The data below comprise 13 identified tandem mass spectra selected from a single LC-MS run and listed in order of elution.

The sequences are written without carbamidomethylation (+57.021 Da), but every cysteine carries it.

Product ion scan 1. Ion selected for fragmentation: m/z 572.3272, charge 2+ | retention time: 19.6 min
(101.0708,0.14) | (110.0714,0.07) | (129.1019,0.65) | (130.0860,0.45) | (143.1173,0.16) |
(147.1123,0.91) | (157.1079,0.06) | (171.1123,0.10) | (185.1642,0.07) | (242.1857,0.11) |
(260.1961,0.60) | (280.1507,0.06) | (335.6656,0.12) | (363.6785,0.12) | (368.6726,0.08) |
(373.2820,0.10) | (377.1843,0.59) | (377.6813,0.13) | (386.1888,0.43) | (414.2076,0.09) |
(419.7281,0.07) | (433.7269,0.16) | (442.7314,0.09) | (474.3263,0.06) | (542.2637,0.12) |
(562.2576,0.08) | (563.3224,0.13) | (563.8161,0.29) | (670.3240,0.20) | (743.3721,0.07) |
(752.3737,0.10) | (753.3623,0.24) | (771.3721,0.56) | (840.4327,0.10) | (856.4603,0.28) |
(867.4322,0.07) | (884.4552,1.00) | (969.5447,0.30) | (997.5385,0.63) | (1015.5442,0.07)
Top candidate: RQEQQTLLK - 99%
Fragment matches: b(7) at 884.46 | y(1) at 147.11 | y(1)-H2O at 129.10 | b(8) at 997.54 | y(2) at 260.20 | b(6)-H2O++ at 377.18 | b(6) at 771.37 | y(1)-NH3 at 130.09 | b(6)++ at 386.19 | a(8) at 969.54 | precursor-NH3++ at 563.82 | a(7) at 856.46 | b(6)-H2O at 753.36 | b(5) at 670.32 | b(7)-H2O++ at 433.73 | imm. Q at 101.07 | precursor-H2O++ at 563.32 | b(4) at 542.26 | b(5)++ at 335.67 | y(2)-H2O at 242.19 | y(3) at 373.28 | b(7)++ at 442.73 | b(3) at 414.21 | a(6) at 743.37 | b(7)-NH3 at 867.43 | y(4) at 474.33

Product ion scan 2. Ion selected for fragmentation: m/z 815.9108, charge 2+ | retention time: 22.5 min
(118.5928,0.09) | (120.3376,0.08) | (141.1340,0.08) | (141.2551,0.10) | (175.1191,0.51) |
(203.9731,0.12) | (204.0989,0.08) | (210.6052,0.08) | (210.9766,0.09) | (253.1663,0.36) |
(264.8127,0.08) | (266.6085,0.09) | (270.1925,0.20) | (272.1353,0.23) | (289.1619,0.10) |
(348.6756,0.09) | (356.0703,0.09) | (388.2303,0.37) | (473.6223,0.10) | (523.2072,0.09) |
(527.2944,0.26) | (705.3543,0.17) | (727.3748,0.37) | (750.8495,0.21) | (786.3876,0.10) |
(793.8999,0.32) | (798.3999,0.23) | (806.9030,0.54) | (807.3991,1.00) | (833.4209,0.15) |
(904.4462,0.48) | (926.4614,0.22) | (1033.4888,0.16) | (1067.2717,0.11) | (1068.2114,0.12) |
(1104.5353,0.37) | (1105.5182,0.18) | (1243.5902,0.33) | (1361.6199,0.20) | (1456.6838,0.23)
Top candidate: LRQEAEAQSTEVNR - 99%
Fragment matches: precursor-NH3++ at 807.40 | precursor-H2O++ at 806.90 | y(1) at 175.12 | y(8) at 904.45 | b(6) at 727.37 | y(3) at 388.23 | y(10) at 1104.54 | b(2)-NH3 at 253.17 | b(11) at 1243.59 | b(4) at 527.29 | y(2)-NH3 at 272.14 | b(13) at 1456.68 | b(7) at 798.40 | b(8) at 926.46 | y(13)-NH3++ at 750.85 | y(12) at 1361.62 | b(2) at 270.19 | y(6) at 705.35 | y(9) at 1033.49 | y(7) at 833.42 | y(2) at 289.16

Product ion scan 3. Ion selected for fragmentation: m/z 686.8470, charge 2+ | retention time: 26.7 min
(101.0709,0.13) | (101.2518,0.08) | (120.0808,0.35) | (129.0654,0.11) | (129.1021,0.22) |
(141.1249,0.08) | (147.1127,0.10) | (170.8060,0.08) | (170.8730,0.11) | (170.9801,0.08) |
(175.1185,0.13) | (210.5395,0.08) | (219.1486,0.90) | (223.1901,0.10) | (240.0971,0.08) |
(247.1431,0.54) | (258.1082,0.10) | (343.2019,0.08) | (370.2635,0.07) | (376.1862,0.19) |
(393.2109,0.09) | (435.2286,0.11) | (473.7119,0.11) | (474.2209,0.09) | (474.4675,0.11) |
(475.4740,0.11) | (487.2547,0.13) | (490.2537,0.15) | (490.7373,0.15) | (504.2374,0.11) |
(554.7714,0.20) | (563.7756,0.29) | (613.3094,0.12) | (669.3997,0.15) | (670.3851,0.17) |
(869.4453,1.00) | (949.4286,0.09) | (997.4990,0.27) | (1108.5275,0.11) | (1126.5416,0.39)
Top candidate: FVEQPERPNEK - 99%
Fragment matches: y(7) at 869.45 | a(2) at 219.15 | b(2) at 247.14 | y(9) at 1126.54 | imm. F at 120.08 | y(9)++ at 563.78 | y(8) at 997.50 | y(1)-H2O at 129.10 | y(9)-H2O++ at 554.77 | b(3) at 376.19 | y(8)-H2O++ at 490.25 | y(8)-NH3++ at 490.74 | y(4) at 487.25 | imm. Q at 101.07 | y(10)++ at 613.31 | b(4) at 504.24 | y(7)++ at 435.23 | y(9)-H2O at 1108.53 | EQ internal at 258.11 | y(1) at 147.11 | EQ-H2O internal at 240.10

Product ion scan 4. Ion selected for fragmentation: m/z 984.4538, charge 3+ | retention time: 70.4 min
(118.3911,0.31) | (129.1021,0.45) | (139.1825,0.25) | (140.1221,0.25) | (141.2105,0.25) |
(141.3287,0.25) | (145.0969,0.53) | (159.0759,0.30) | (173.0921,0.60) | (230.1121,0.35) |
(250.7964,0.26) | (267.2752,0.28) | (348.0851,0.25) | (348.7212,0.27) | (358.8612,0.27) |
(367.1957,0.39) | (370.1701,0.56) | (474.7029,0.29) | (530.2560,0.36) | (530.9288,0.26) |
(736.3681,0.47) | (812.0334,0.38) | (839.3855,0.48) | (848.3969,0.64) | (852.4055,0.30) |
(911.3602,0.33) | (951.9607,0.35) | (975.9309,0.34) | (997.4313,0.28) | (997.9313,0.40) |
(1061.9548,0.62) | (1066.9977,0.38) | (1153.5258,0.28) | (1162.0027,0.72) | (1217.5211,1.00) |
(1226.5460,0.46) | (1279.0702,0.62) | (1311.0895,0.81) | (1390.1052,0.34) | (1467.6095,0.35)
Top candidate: TAGTGIQTVESGHQDVVHDVQM(ox)DYYGK - 90%
Fragment matches: y(21)-NH3++ at 1217.52 | y(23)++ at 1311.09 | y(20)++ at 1162.00 | y(18)++ at 1061.95 | b(2) at 173.09 | b(5)-H2O at 370.17 | a(2) at 145.10 | y(1)-H2O at 129.10 | y(17)++ 13C at 997.93 | y(3) at 367.20 | y(4) at 530.26 | b(3) at 230.11 | y(17)++ at 997.43

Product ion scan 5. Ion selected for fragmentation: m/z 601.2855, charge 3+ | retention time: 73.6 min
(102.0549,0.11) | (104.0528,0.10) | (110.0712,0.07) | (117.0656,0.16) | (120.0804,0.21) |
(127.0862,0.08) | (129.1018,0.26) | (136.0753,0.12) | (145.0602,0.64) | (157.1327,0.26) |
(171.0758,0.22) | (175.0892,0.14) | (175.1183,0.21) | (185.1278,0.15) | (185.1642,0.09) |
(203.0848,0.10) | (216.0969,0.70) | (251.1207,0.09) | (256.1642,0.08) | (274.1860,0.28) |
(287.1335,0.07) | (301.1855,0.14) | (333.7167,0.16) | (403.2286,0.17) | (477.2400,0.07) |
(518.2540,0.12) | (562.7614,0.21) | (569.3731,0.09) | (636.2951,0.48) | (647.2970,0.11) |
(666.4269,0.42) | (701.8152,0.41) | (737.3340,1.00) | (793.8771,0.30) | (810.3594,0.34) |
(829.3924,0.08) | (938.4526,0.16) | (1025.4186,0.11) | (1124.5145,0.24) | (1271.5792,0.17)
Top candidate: SGAIAMFGEKYEDEVR - 99%
Fragment matches: y(12)++ at 737.33 | b(3) at 216.10 | b(2) at 145.06 | y(10)++ at 636.30 | y(11)++ at 701.82 | y(6) at 810.36 | y(13)++ at 793.88 | y(2) at 274.19 | AI-CO internal at 157.13 | y(9) at 1124.51 | imm. F at 120.08 | y(9)++ at 562.76 | y(1) at 175.12 | y(3) at 403.23 | y(10) at 1271.58 | y(7) at 938.45 | a(2) at 117.07 | AI internal at 185.13 | AM-CO internal at 175.09 | imm. Y at 136.08 | y(4) at 518.25 | imm. E at 102.05 | y(5) at 647.30 | AM internal at 203.08 | imm. M at 104.05 | y(4)-NH3++ at 251.12 | y(14)++ at 829.39 | AIA internal at 256.16

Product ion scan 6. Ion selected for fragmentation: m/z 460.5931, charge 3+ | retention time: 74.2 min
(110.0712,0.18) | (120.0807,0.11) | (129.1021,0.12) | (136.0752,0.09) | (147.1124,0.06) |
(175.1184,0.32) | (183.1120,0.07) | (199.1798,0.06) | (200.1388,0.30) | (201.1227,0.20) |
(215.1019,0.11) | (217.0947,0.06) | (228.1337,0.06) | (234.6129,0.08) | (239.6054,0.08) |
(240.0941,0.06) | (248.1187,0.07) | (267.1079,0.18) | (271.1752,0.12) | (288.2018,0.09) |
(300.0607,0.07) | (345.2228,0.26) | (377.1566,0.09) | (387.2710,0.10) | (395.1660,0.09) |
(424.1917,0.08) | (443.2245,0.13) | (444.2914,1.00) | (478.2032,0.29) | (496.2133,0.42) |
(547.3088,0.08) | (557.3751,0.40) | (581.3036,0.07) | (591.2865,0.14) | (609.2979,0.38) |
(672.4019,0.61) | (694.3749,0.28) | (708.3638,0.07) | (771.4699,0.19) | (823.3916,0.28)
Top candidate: HEQTLVDIGVLR - 99%
Fragment matches: y(4) at 444.29 | y(6) at 672.40 | b(4) at 496.21 | y(5) at 557.38 | b(5) at 609.30 | y(1) at 175.12 | b(4)-H2O at 478.20 | b(7) at 823.39 | y(7) at 771.47 | imm. H at 110.07 | b(2) at 267.11 | b(5)-H2O at 591.29 | y(2)-NH3 at 271.18 | VD internal at 215.10 | y(3) at 387.27 | b(3) at 395.17 | y(2) at 288.20 | b(3)-H2O at 377.16 | b(4)-H2O++ at 239.61 | a(5) at 581.30 | b(6) at 708.36 | b(4)-NH3++ at 240.09

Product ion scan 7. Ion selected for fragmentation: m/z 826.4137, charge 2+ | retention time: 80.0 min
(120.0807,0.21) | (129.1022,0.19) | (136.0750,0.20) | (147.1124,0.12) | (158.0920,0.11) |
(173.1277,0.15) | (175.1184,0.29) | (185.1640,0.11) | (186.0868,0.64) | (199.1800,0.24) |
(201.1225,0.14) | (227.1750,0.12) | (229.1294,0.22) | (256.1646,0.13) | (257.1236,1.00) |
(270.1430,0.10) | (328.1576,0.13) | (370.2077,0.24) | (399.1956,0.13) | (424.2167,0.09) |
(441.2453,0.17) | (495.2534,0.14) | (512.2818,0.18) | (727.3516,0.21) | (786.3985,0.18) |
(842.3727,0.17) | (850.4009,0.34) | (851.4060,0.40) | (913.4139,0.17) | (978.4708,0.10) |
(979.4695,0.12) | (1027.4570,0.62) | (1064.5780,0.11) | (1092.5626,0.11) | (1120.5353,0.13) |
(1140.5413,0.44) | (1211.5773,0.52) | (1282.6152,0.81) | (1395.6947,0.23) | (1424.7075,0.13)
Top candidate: NAAIAAINADFNQYR - 99%
Fragment matches: b(3) at 257.12 | y(11) at 1282.62 | b(2) at 186.09 | y(8) at 1027.46 | y(10) at 1211.58 | y(9) at 1140.54 | y(1) at 175.12 | b(4) at 370.21 | y(12) at 1395.69 | a(3) at 229.13 | y(5) at 727.35 | imm. F at 120.08 | imm. Y at 136.08 | b(6) at 512.28 | y(6) at 842.37 | b(5) at 441.25 | y(7) at 913.41 | b(6)-NH3 at 495.25 | AAI internal at 256.16 | a(2) at 158.09 | b(5)-NH3 at 424.22

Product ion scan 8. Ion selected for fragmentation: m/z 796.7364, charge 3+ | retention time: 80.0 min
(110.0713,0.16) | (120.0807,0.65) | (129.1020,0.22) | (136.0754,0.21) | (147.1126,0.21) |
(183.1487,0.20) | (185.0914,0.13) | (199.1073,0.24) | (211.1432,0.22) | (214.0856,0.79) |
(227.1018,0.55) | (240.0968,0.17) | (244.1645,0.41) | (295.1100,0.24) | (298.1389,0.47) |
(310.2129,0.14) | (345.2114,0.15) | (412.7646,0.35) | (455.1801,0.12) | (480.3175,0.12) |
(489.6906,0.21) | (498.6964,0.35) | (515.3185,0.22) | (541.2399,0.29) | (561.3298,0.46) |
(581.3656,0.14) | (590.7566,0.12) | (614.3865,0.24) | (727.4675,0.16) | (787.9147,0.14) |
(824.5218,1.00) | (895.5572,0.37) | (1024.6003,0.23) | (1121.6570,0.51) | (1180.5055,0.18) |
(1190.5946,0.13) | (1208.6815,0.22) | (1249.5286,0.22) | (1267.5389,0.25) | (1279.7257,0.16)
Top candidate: FM(ox)NDTFHSIASPEAPLVVATPK - 99%
Fragment matches: y(8) at 824.52 | imm. F at 120.08 | PE internal at 227.10 | y(11) at 1121.66 | PEA internal at 298.14 | y(11)++ at 561.33 | y(2) at 244.16 | y(9) at 895.56 | y(8)++ at 412.76 | b(8)++ at 498.70 | b(11) at 1267.54 | b(2) at 295.11 | TP internal at 199.11 | y(6) at 614.39 | y(10) at 1024.60 | y(1)-H2O at 129.10 | b(11)-H2O at 1249.53 | y(5) at 515.32 | PL internal at 211.14 | y(12) at 1208.68 | b(8)-H2O++ at 489.69 | y(1) at 147.11 | PL-CO internal at 183.15 | b(10) at 1180.51 | y(7) at 727.47 | y(13) at 1279.73 | imm. H at 110.07 | y(3) at 345.21 | PLV internal at 310.21 | PLVVAT internal at 581.37 | SP internal at 185.09 | PLVVA internal at 480.32 | b(10)++ at 590.76 | b(7)++ at 455.18

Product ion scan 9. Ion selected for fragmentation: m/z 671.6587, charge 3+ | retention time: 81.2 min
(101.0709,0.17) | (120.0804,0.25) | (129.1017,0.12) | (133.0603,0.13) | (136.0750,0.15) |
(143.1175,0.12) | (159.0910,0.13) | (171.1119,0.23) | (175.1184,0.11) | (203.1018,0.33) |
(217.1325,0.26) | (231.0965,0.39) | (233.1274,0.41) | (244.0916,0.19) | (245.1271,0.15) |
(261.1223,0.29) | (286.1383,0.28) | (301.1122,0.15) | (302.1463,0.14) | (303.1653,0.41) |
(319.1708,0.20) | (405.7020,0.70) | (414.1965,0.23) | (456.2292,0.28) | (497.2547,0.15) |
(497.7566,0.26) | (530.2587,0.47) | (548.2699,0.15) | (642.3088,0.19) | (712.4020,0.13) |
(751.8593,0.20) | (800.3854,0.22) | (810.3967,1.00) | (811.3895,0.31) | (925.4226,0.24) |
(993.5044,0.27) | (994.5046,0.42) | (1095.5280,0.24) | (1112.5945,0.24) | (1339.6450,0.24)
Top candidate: LGDQPYPFGLDPAWHGSR - 99%
Fragment matches: y(7) at 810.40 | y(7)++ at 405.70 | PFGLD internal at 530.26 | PY-CO internal at 233.13 | PY internal at 261.12 | b(3) at 286.14 | y(4) at 456.23 | PF-CO internal at 217.13 | imm. F at 120.08 | y(8) at 925.42 | y(10) at 1095.53 | y(12) at 1339.65 | b(4) at 414.20 | b(2) at 171.11 | y(14)++ at 800.39 | y(13)++ at 751.86 | y(3) at 319.17 | y(5) at 642.31 | DQ internal at 244.09 | imm. Q at 101.07 | imm. Y at 136.08 | GDQ internal at 301.11 | PF internal at 245.13 | y(10)++ at 548.27 | y(3)-NH3 at 302.15 | imm. W at 159.09 | a(2) at 143.12 | y(1) at 175.12

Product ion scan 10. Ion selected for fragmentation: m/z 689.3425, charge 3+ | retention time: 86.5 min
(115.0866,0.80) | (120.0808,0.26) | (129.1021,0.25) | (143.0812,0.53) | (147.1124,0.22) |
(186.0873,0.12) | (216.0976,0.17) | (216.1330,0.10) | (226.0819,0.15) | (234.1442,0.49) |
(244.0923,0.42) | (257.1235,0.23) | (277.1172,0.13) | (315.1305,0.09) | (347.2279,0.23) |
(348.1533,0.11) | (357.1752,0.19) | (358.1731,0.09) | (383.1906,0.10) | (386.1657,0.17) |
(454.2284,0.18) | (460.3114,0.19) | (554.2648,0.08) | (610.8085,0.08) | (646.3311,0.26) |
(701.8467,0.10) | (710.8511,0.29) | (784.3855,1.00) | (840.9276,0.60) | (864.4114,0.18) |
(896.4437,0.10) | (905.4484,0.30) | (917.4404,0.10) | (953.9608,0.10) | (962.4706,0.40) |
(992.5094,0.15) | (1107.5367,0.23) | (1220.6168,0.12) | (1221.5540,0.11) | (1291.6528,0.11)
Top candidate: AANELFEALDKCEDILSK - 99%
Fragment matches: y(13)++ at 784.39 | a(2) at 115.09 | y(14)++ at 840.93 | b(2) at 143.08 | y(2) at 234.14 | NE internal at 244.09 | y(16)++ at 962.47 | y(15)++ at 905.45 | y(12)++ at 710.85 | imm. F at 120.08 | y(1)-H2O at 129.10 | y(9) at 1107.54 | b(3) at 257.12 | y(3) at 347.23 | y(1) at 147.11 | NEL internal at 357.18 | y(4) at 460.31 | y(7) at 864.41 | NE-CO internal at 216.10 | b(4) at 386.17 | NE-H2O internal at 226.08 | y(8) at 992.51 | FE internal at 277.12 | AN internal at 186.09 | y(10) at 1220.62 | y(11) at 1291.65 | FEA internal at 348.15 | y(12)-H2O++ at 701.85 | y(15)-H2O++ at 896.44 | y(16)-NH3++ at 953.96 | y(2)-H2O at 216.13 | a(4) at 358.17 | ANE internal at 315.13 | y(10)++ at 610.81 | y(9)++ at 554.26

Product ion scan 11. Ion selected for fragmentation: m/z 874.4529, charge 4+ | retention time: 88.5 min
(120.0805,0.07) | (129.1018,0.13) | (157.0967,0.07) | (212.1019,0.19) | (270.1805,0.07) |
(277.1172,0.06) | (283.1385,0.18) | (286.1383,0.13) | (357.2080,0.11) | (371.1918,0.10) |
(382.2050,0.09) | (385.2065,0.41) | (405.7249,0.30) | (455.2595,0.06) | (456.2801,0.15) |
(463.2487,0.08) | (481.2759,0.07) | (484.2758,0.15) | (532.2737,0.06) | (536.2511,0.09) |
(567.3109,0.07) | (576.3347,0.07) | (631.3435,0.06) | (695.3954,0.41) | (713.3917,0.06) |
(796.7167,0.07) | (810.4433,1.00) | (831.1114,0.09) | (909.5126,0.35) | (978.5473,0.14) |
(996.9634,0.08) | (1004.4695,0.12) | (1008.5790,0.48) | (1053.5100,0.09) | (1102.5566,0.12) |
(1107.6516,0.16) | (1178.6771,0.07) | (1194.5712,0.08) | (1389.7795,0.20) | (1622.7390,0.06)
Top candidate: VGLDVFEDEPYM(ox)KPGLGELPNAVVVPHIASASK - 99%
Fragment matches: y(8) at 810.44 | y(10) at 1008.58 | y(14)++ at 695.40 | b(4) at 385.21 | y(9) at 909.51 | y(8)++ at 405.72 | y(14) at 1389.78 | PN internal at 212.10 | PNA internal at 283.14 | y(11) at 1107.65 | b(5) at 484.28 | a(5) at 456.28 | y(20)++ at 978.55 | a(2) at 129.10 | GLD internal at 286.14 | PNAV internal at 382.21 | b(19)++ at 1053.51 | PYM(ox)K internal at 536.25 | y(24)+++ at 831.11 | y(5) at 463.25 | b(22)++ at 1194.57 | b(18)++ at 996.96 | y(12) at 1178.68 | b(3) at 270.18 | imm. F at 120.08 | b(2) at 157.10 | PNAVV internal at 481.28 | PGLGEL internal at 567.31 | y(6) at 576.33 | b(6) at 631.34 | y(9)++ at 455.26 | FE internal at 277.12 | y(7) at 713.39

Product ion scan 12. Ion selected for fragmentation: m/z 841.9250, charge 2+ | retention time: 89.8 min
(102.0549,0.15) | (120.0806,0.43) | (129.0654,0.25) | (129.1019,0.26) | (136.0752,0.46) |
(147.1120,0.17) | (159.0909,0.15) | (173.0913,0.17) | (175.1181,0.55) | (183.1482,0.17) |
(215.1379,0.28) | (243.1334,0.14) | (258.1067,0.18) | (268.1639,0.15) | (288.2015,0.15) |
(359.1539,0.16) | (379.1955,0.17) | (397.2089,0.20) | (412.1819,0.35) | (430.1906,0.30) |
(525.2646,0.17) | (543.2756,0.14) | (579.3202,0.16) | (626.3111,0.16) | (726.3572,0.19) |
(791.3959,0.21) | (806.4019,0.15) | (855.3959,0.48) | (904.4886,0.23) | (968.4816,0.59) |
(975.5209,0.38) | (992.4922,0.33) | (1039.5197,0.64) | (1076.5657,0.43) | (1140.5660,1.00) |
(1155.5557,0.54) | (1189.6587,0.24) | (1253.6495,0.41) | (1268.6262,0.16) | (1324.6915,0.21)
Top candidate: GAETALTALEM(ox)GSLFR - 99%
Fragment matches: y(10) at 1140.57 | y(9) at 1039.52 | y(8) at 968.48 | y(1) at 175.12 | y(7) at 855.40 | imm. F at 120.08 | y(10)-CH4SO at 1076.57 | y(11) at 1253.65 | y(9)-CH4SO at 975.52 | b(5)-H2O at 412.18 | b(5) at 430.19 | LT internal at 215.14 | b(2) at 129.07 | y(11)-CH4SO at 1189.66 | y(8)-CH4SO at 904.49 | y(12) at 1324.69 | y(7)-CH4SO at 791.40 | y(6) at 726.36 | b(3) at 258.11 | TA internal at 173.09 | b(6)-H2O at 525.26 | b(7)-H2O at 626.31 | b(4) at 359.15 | y(5) at 579.32 | imm. E at 102.05 | LE internal at 243.13 | b(6) at 543.28

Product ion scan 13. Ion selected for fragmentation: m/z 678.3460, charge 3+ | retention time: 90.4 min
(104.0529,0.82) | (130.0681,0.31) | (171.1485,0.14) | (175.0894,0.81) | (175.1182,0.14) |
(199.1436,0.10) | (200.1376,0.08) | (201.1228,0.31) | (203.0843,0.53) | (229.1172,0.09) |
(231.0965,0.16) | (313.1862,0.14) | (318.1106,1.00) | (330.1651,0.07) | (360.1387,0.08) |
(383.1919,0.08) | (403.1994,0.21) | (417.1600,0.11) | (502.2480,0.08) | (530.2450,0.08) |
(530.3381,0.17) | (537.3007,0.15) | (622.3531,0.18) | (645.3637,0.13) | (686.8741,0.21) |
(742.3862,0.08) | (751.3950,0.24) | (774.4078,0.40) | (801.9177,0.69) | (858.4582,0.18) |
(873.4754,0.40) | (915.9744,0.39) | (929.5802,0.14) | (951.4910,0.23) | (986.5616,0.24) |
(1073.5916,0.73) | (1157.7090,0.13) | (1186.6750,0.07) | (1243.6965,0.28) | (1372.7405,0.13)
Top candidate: MADITEEGISLVEDLNKR - 99%
Fragment matches: b(3) at 318.11 | imm. M at 104.05 | a(2) at 175.09 | y(9) at 1073.59 | y(14)++ at 801.92 | b(2) at 203.08 | y(6) at 774.41 | y(7) at 873.48 | y(16)++ at 915.97 | IS internal at 201.12 | y(11) at 1243.70 | y(13)++ at 751.40 | y(8) at 986.56 | y(17)++ at 951.49 | y(12)++ at 686.87 | y(15)++ at 858.46 | y(11)++ at 622.35 | y(4) at 530.34 | TE internal at 231.10 | y(9)++ at 537.30 | y(1) at 175.12 | y(12) at 1372.74 | y(5) at 645.36 | TEEG internal at 417.16 | DI internal at 229.12 | TEE internal at 360.14 | y(13)-H2O++ at 742.39 | y(10) at 1186.68 | DIT internal at 330.17

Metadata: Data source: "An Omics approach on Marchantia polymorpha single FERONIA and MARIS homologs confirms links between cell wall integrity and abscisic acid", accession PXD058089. This one is from Marchantia polymorpha. The sample was digested using trypsin. The peptide ions were fragmented by HCD; the mass spectrometer was Q Exactive Plus.